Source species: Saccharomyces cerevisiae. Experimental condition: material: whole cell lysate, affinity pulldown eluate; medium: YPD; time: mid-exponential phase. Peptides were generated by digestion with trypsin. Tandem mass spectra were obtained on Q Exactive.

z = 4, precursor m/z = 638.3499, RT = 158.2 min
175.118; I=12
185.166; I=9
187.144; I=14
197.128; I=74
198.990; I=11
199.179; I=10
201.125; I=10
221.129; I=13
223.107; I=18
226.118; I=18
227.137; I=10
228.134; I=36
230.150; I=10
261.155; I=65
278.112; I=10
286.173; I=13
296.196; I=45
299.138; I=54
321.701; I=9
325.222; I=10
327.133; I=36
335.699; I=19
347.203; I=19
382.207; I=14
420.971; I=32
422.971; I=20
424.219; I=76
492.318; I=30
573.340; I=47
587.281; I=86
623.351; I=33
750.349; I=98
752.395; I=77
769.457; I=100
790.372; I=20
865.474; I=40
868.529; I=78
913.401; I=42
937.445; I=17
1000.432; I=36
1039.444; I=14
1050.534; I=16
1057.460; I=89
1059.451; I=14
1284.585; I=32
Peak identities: internal PV = 197.13, a2 = 221.13, internal LGG = 228.13, internal TK = 230.15, y2 = 261.16, internal YN = 278.11, internal LTA = 286.17, internal VPV = 296.20, internal YY-CO = 299.14, internal KPV = 325.22, internal YY = 327.13, b6^2+ = 335.70, y3 = 424.22, internal PVPVV = 492.32, b5 = 573.34, y4 = 587.28, y5 = 750.35, b7 = 769.46, b8 = 868.53, y6 = 913.40, y7 = 1000.43, y8-H2O = 1039.44, y8 = 1057.46, y11 = 1284.59
Peptide call: FTKPVPVVLTALGGLGSYYYYNK
ID confidence: 0.90
Elemental formula: C124H184N26O32; Bonds covered: 12 of 22; Protein: TMEM14 protein homolog YJR085C (YJR085C, P47131); Protein's organism: Saccharomyces cerevisiae